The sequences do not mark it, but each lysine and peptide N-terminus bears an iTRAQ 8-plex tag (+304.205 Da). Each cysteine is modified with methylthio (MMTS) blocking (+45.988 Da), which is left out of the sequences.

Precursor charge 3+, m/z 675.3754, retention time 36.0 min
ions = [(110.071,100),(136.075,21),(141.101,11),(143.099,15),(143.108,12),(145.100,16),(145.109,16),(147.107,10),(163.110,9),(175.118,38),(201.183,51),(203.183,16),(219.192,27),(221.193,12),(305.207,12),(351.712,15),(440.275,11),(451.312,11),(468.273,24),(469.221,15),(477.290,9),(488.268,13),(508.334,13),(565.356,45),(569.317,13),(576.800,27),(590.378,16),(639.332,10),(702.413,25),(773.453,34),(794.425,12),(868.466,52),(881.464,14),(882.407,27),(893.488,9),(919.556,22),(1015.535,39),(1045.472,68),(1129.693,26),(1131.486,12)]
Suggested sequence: TALYDFHVAHGGK (0.99)
Mods: only the fixed ones; Formula: C79[13C]14H142N24[15N]2O24; Calculated monoisotopic mass: 2023.1101 Da; Precursor error: -2.8 ppm; Cleavages seen: 10 of 12; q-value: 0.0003; Residues the ladder does not order: T1-A2, Y4-D5
Ions assigned: 110.071 imm H; 136.075 imm Y; 351.712 y4++; 451.312 y1; 477.290 b2; 508.334 y2; 565.356 y3; 576.800 b7++; 590.378 b3; 702.413 y4; 773.453 y5; 868.466 b5; 1015.535 b6

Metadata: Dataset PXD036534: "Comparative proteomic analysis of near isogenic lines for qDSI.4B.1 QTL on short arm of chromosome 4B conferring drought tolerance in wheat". Material from Triticum aestivum was analysed. Sample conditions: strain: near-isogenic line pair qDSI.4B.1-8; material: flag leaf; time: 7 days after anthesis; fraction: 8. Protein cleavage by trypsin. Note that the instrument was Q Exactive HF.